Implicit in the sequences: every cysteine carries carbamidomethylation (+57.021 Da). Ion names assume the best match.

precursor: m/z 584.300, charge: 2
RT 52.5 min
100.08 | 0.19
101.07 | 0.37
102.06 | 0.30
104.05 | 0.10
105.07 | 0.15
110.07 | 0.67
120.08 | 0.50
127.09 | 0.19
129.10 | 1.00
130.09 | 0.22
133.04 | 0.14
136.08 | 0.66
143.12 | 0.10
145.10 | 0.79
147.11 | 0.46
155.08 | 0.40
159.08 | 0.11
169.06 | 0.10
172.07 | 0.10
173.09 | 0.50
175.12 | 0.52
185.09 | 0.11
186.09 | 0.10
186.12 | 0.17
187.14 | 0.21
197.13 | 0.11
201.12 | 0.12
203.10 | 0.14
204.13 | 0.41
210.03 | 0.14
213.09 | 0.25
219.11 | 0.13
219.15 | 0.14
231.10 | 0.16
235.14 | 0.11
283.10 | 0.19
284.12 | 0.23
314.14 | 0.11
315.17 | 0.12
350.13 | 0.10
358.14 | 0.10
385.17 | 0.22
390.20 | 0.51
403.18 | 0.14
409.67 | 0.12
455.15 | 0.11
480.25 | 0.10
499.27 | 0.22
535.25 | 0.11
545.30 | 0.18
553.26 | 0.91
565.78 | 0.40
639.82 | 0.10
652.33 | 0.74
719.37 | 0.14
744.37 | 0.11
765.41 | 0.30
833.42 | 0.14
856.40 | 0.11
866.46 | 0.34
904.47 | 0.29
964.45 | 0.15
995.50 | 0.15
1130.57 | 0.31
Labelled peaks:
immonium E	102.06
y(1)-H2O	129.10
y(1)-NH3	130.09
immonium Y	136.08
a(2)	145.10
y(1)	147.11
b(2)-H2O	155.08
b(2)	173.09
y(2)-H2O	186.12
int TE-CO	203.10
y(2)	204.13
int TE-H2O	213.09
int TE	231.10
b(3)-H2O	284.12
y(3)-H2O	315.17
int YGE	350.13
b(4)-H2O	385.17
y(4)	390.20
b(4)	403.18
y(5)-H2O	535.25
y(5)	553.26
y(6)	652.33
y(7)	765.41
y(8)	866.46
b(9)	964.45
y(9)	995.50
Sequence: ATETIVYGEGK (very high)
Mods: none | Molecular formula: C51H82N12O19 | Monoisotopic mass: 1166.5819 Da | Explained intensity: 57% | Bonds covered: 8 of 10 | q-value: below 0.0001 | Observed mass: 1166.585 Da | Order not shown by the fragments: A1-T2, G8-E9

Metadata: Taxon: Dreissena rostriformis bugensis. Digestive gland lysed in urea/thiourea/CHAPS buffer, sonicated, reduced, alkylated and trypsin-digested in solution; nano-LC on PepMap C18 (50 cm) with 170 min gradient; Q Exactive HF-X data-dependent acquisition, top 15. For digestion, trypsin was used. Recorded on Q Exactive HF-X.